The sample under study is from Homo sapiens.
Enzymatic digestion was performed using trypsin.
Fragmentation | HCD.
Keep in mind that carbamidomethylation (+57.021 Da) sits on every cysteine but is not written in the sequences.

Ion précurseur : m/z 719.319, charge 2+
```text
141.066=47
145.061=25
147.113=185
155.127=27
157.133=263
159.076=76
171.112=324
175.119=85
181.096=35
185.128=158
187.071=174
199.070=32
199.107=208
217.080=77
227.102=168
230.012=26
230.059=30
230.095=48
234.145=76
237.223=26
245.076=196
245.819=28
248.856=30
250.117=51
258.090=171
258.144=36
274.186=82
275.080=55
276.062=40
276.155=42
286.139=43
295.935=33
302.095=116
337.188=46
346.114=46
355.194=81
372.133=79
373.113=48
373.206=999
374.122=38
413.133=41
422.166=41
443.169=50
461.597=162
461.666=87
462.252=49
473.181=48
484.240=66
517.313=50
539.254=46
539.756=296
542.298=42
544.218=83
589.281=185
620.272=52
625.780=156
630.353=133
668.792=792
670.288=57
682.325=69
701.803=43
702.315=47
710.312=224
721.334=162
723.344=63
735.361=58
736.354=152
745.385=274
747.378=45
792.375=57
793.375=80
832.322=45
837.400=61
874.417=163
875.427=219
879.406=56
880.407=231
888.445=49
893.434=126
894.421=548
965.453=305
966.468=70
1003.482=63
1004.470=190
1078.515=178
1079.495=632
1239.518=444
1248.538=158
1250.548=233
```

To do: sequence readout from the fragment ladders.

From precursor m/z 719.319 and charge 2+, the neutral mass comes to 1436.623 Da.

y ladder as read from the C-terminus, with water plus a proton (19.018) as the base:
y1 147.113: +128.095 = K
y2 276.155: +129.042 = E
y3 373.206: +97.051 = P
y5 589.281: +216.075 = a gap (could be D + T, or E + S, in either order)
y6 736.354: +147.073 = F
y7 837.400: +101.046 = T
y8 894.421: +57.021 = G
y9 965.453: +71.032 = A
y10 1079.495: +114.042 = N
y11 1239.518: +160.023 = C(+57.02)
MH+ minus the last y ion: 198.11 = a gap (could be P + T, in either order)

b series, read from the N-terminus, beginning at a proton (1.007):
b2 199.107: +198.100 = a gap (could be P + T, in either order)
b4 473.181: +274.074 = a gap (could be C(+57.02) + N, in either order)
b5 544.218: +71.037 = A

From these steps alone: {198.100}CNAGTF{216.075}PEK.

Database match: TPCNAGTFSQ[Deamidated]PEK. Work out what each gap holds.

Gap 198.100 -> TP (198.100)
Gap 216.075 -> SQ[Deamidated] (216.075)
The peptide's calculated mass is 1436.624 Da.

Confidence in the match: 99%
Ion assignments: {"int. GT-H2O": 141.066, "y1+": 147.113, "int. GT": 159.076, "a2+": 171.112, "b2-H2O+": 181.096, "int. SQ[Deamidated]-H2O": 199.070, "b2+": 199.107, "int. SQ[Deamidated]": 217.080, "int. Q[Deamidated]P": 227.102, "int. PC-CO": 230.095, "int. PC": 258.090, "y2-H2O+": 258.144, "int. CN": 275.080, "y2+": 276.155, "y3-H2O+": 355.194, "int. PCN": 372.133, "y3+": 373.206, "int. PCNA": 443.169, "b4+": 473.181, "y4-H2O+": 484.240, "b5+": 544.218, "y5+": 589.281, "y11++": 620.272, "y12++": 668.792, "prec-H2O++": 710.312, "y6+": 736.354, "b8-NH3+": 832.322, "y7+": 837.400, "y8+": 894.421, "y9+": 965.453, "y10+": 1079.495, "y11+": 1239.518}